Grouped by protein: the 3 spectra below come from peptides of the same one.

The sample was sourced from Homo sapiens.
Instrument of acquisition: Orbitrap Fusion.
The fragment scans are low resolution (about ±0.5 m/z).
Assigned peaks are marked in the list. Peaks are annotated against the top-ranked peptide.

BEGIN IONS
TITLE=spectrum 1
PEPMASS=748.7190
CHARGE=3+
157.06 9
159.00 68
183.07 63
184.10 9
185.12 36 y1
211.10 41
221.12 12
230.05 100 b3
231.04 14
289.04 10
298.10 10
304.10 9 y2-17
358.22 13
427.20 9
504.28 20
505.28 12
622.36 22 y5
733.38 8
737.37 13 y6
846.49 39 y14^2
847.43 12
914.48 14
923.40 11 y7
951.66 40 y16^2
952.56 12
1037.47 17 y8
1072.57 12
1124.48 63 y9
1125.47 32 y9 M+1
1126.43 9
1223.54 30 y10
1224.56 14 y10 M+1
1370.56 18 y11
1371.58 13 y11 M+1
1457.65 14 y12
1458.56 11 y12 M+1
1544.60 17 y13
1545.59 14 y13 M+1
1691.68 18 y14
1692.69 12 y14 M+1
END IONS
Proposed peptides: {"SAALPIFSSFVSNWDEATK[Label:13C(6)15N(2)]R[Label:13C(6)15N(4)]": "secure"}

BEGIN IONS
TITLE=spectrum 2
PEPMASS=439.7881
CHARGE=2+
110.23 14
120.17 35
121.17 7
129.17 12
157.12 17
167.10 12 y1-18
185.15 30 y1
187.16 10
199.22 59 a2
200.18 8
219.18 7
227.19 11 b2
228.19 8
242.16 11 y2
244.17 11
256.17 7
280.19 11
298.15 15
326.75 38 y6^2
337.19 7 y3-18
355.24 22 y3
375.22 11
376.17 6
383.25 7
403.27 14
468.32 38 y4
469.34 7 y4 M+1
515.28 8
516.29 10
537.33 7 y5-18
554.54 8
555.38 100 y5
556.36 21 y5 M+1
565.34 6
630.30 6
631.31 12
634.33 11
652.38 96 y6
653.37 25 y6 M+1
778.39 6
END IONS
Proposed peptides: {"LLPSLIGR[Label:13C(6)15N(4)]": "secure"}

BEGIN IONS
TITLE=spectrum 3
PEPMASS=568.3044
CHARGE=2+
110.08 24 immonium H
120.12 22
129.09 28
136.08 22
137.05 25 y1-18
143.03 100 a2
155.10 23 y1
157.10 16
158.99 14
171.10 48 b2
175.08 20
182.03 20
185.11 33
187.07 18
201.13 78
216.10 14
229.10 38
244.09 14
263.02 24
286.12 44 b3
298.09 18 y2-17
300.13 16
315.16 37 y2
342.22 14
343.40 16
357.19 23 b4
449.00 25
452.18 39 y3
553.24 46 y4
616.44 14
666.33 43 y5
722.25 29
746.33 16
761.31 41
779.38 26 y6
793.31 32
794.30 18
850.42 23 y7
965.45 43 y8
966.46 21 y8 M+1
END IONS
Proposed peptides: {"AVDALLTHC[Carbamidomethyl]K[Label:13C(6)15N(2)]": "secure"}

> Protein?
Ribosomal L1 domain-containing protein 1 (RSL1D1, O76021).

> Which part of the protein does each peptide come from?
AVDALLTHCK (39-48), LLPSLIGR (164-171), SAALPIFSSFVSNWDEATKR (258-277).

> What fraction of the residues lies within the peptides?
38 of 490 residues; coverage 8%.